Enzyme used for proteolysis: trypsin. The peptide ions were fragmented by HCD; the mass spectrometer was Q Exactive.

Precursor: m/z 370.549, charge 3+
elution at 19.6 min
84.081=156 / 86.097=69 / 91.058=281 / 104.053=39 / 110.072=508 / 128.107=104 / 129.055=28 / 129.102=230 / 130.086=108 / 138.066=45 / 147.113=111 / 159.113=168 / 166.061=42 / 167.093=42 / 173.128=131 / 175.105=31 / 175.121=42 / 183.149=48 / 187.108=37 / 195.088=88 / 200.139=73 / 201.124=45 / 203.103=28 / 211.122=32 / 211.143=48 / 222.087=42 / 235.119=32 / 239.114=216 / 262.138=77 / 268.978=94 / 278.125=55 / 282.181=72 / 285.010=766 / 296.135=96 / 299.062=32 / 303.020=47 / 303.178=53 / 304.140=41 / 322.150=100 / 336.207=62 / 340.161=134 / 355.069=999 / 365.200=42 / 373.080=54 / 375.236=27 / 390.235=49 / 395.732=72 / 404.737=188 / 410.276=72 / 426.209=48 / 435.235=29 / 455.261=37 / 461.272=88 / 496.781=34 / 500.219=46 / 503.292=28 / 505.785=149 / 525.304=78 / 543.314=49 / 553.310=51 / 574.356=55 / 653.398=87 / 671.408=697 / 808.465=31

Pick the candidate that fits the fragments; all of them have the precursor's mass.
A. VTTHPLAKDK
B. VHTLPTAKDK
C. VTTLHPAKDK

Answer: A

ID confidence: 0.99
Identified fragments: 147.11 (y(1)); 262.14 (y(2)); 390.24 (y(3)); 461.27 (y(4)); 574.36 (y(5)); 671.41 (y(6)); 336.21 (y(6)^2); 808.47 (y(7)); 404.74 (y(7)^2); 455.26 (y(8)^2); 505.79 (y(9)^2); 201.12 (b(2)); 129.10 (y(1)-H2O); 130.09 (y(1)-NH3); 187.11 (y(3)-NH3^2); 653.40 (y(6)-H2O); 395.73 (y(7)-H2O^2); 496.78 (y(9)-H2O^2); 173.13 (a(2)); 282.18 (int PLA); 322.15 (int TTH-H2O); 340.16 (int TTH); 410.28 (int PLAK); 525.30 (int PLAKD); 84.08 (K-NH3 immonium); 86.10 (L/I immonium); 110.07 (H immonium)